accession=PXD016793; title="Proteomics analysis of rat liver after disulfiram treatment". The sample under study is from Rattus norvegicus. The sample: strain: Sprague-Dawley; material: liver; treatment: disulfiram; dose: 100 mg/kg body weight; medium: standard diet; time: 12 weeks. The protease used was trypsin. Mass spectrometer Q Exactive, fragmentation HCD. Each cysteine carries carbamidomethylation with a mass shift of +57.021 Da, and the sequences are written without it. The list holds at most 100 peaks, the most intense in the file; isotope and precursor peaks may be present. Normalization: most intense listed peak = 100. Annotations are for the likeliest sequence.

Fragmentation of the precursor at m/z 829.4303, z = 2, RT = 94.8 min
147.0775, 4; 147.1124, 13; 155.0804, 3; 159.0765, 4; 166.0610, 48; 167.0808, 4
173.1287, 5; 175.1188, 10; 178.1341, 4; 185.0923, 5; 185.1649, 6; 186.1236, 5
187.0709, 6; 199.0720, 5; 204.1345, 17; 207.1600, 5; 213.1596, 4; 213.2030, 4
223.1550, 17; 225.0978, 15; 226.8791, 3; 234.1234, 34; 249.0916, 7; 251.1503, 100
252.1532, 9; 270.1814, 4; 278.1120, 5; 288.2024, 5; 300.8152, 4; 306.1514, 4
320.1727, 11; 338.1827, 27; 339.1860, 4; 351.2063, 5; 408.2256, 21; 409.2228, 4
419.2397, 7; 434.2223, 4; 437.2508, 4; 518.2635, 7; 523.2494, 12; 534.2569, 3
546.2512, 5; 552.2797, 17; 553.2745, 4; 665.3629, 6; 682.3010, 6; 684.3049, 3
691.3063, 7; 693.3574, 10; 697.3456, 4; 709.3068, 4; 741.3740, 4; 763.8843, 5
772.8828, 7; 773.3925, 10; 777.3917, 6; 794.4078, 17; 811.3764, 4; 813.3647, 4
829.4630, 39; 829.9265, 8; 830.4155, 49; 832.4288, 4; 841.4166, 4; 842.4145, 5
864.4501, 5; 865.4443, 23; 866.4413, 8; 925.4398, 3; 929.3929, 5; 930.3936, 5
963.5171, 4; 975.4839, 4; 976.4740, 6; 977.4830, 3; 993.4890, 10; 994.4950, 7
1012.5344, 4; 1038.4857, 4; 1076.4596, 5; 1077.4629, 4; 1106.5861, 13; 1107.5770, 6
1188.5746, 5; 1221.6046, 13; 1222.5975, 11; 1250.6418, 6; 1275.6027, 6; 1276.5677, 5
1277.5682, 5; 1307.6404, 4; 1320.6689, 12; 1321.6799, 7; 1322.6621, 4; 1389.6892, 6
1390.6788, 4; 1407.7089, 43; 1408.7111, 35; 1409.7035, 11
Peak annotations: 147.1124: y1 +K; 204.1345: y2 +G; 351.2063: y3 +F; 408.2256: y4 +G; 523.2494: y5 +D; 693.3574: y7 +GL; 794.4078: y8 +T; 865.4443: y9 +A; 993.4890: y10 +Q; 1106.5861: y11 +L; 1221.6046: y12 +D; 1320.6689: y13 +V; 1407.7089: y14 +S; 772.8828: y15 2+ +H; 251.1503: b2 +IH; 338.1827: b3 +S; 437.2508: b4 +V; 552.2797: b5 +D; 665.3629: b6 +L; 864.4501: b8 +QA; 1250.6418: b12; 1307.6404: b13 +G; 186.1236: y2-H2O; 777.3917: y8-NH3; 975.4839: y10-H2O; 976.4740: y10-NH3; 1389.6892: y14-H2O; 763.8843: y15-H2O 2+; 320.1727: b3-H2O; 419.2397: b4-H2O; 534.2569: b5-H2O; 223.1550: a2; 159.0765: internal TG; 225.0978: internal HS; 252.1532: b2 13C; 339.1860: b3 13C; 866.4413: y9 13C; 977.4830: y10-NH3 13C; 994.4950: y10 13C; 1222.5975: y12 13C; 1321.6799: y13 13C; 1408.7111: y14 13C; 1409.7035: y14 13C2
Possible peptides:
1. IHSVDLQATGLDGFGK (prob. 99%)
Modified residues: none
Formula: C73H116N20O24
Calculated monoisotopic mass: 1656.8471 Da
Error: -0.7 ppm
Matched intensity: 57%
Bond coverage: 14 of 15
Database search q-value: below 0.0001
Residues whose order the peaks leave open: G10-L11